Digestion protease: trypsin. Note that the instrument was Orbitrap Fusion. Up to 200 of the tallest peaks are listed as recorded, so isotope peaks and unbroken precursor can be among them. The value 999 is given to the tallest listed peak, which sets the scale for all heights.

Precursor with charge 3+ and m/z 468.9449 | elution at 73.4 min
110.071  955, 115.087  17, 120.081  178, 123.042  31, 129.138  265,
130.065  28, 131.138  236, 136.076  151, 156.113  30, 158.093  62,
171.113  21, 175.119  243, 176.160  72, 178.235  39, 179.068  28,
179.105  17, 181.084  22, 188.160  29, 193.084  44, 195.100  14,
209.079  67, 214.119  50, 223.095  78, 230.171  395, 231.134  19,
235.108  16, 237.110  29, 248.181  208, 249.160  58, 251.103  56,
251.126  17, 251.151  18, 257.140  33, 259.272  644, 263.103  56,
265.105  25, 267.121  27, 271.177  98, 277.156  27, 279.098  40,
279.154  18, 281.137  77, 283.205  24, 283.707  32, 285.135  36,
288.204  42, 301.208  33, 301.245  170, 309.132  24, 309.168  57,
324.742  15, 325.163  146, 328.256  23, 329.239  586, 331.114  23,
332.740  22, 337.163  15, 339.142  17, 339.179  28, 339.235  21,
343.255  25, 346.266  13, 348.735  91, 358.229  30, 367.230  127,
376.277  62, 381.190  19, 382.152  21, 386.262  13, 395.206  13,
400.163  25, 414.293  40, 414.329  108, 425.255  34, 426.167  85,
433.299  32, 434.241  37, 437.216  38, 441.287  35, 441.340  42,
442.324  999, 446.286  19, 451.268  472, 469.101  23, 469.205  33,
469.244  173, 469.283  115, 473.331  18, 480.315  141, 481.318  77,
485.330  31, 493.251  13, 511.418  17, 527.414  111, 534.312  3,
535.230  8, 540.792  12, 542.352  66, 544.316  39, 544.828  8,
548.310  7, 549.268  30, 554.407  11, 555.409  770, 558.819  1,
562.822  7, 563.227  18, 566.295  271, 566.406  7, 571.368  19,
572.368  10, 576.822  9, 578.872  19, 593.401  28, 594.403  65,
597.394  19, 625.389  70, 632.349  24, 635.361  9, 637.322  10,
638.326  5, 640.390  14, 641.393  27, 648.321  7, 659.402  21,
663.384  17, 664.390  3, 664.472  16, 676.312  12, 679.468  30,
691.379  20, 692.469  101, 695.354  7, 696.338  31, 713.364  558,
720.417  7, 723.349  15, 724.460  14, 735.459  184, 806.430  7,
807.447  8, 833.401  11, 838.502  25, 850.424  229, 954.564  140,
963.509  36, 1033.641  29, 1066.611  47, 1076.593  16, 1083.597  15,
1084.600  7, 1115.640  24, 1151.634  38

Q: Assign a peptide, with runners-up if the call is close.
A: (tmt)-VILHFDYLR
Posterior probability: 99%
Competing matches: none in contention

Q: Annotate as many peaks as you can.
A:
175.12	y(1)
288.20	y(2)
451.27	y(3)
566.30	y(4)
713.36	y(5)
850.42	y(6)
963.51	y(7)
1076.59	y(8)
329.24	b(1)
442.32	b(2)
555.41	b(3)
692.47	b(4)
954.56	b(6)
158.09	y(1)-NH3
271.18	y(2)-NH3
434.24	y(3)-NH3
549.27	y(4)-NH3
695.35	y(5)-H2O
696.34	y(5)-NH3
833.40	y(6)-NH3
301.25	a(1)
414.33	a(2)
527.41	a(3)
664.47	a(4)
235.11	internal FD-CO
249.16	internal YL-CO
251.10	internal DY-CO
251.15	internal LH
257.14	internal HF-CO
263.10	internal FD
277.16	internal YL
279.10	internal DY
285.14	internal HF
400.16	internal HFD
426.17	internal FDY
563.23	internal HFDY
110.07	imm(H)
120.08	imm(F)
136.08	imm(Y)
230.17	intact tag
129.14	reporter ion
131.14	reporter ion

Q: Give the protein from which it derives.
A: Spore coat polysaccharide biosynthesis protein SpsB (spsB, P39622), residues 89 to 97.

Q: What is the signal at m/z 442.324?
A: The peak at m/z 442.324 is b(2): the first 2 residues (VI), charge 1+.

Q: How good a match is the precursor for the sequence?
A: m/z calculated: 468.9449. Resulting error: 0.0 ppm.